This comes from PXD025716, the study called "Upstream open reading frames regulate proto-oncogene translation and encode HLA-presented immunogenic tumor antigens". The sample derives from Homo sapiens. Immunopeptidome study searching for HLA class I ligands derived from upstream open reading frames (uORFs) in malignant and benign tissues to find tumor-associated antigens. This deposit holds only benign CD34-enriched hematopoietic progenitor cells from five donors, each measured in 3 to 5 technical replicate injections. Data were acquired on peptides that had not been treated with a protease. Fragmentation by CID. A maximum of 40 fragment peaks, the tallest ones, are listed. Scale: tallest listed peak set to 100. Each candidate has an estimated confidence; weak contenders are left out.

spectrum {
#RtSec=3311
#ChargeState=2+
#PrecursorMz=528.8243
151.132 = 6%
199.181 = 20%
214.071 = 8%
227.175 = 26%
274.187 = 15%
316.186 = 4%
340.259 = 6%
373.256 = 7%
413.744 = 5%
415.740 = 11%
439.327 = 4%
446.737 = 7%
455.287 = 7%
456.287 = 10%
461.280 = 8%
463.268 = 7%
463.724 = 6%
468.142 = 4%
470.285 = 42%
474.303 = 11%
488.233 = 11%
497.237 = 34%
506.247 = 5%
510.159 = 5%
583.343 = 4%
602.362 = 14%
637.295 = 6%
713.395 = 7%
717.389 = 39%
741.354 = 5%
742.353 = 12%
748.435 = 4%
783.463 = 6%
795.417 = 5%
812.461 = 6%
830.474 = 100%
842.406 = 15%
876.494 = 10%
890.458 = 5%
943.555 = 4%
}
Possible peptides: {"ILLDQTVRV": 0.99}
Modifications: none; Molecular formula: C47H85N13O14; Precursor error: +0.1 ppm; Explained intensity: 64%; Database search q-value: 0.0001; Protein match: Protein virilizer homolog (VIRMA, Q69YN4); Protein positions: 538-546; Observed mass: 1055.634 Da; Order not fixed by the main ion series: none
Marked peaks:
a2	199.18
b2	227.18
y2	274.19
b3	340.26
y3	373.26
y7^2	415.74
b4	455.29
b8-H2O^2	461.28
b8^2	470.29
y4	474.30
b5	583.34
y5	602.36
y6	717.39
b7	783.46
y7-H2O	812.46
y7	830.47
y8	943.56